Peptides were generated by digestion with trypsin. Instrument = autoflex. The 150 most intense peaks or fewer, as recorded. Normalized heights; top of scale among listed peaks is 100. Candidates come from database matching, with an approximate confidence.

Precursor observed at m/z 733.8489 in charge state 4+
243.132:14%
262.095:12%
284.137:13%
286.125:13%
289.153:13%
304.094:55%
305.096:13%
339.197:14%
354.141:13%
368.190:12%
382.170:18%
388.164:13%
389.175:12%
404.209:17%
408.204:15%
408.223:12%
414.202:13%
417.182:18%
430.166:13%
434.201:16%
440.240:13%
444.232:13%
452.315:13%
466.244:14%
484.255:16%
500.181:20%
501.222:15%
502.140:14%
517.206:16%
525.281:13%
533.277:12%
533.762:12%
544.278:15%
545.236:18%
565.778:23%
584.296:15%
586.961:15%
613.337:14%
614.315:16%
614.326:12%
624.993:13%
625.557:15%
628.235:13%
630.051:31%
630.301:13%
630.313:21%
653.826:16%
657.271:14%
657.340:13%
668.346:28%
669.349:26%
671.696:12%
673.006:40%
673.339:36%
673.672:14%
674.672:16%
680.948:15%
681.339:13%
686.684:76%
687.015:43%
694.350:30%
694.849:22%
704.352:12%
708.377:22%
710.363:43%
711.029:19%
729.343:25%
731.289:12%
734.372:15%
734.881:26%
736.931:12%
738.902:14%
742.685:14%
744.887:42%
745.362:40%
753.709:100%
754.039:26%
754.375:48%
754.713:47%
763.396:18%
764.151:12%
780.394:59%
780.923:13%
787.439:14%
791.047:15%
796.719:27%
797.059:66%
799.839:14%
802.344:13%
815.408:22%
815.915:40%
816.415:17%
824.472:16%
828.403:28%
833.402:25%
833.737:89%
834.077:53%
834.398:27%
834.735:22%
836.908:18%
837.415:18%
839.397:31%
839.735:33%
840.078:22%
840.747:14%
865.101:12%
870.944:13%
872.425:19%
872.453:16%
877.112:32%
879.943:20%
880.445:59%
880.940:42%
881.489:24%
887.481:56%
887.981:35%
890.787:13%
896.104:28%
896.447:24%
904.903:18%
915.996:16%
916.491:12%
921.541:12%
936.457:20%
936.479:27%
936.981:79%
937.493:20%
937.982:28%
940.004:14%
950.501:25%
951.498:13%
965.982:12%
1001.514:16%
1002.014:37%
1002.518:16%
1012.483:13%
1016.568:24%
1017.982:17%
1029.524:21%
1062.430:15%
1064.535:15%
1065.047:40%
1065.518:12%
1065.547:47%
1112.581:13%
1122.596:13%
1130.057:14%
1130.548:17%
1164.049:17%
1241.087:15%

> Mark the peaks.
440.240 [y3 +QHR] | 668.346 [y5 +ID] | 815.408 [y6 +F] | 408.204 [y6^2+] | 533.277 [y8^2+ +LH] | 1122.596 [y9 +G] | 694.350 [y11^2+ +HQ] | 744.887 [y12^2+ +T] | 780.394 [y13^2+ +A] | 815.915 [y14^2+ +A] | 544.278 [y14^3+] | 879.943 [y15^2+ +Q] | 586.961 [y15^3+] | 936.479 [y16^2+ +L] | 1064.535 [y19^2+ +AGQ] | 1130.057 [y20^2+ +M] | 753.709 [y20^3+] | 796.719 [y21^3+ +E] | 839.397 [y22^3+ +Q] | 877.112 [y23^3+ +L] | 896.104 [y24^3+ +G] | 304.094 [b3 +DMG] | 417.182 [b4 +L] | 545.236 [b5 +Q] | 870.944 [y15-H2O^2+] | 729.343 [parent-H2O^4+] | 388.164 [int. MAGQ] | 305.096 [b3 13C] | 694.849 [y11^2+ 13C] | 754.039 [y20^3+ 13C] | 754.375 [y20^3+ 13C2] | 754.713 [y20^3+ 13C3] | 797.059 [y21^3+ 13C] | 816.415 [y14^2+ 13C] | 839.735 [y22^3+ 13C] | 1130.548 [y20^2+ 13C]

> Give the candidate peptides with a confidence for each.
{"DMGLQEMAGQLQAATHQGLHFIDQHR": "almost certain, 99%"}

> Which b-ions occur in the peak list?
b3, b4 and b5.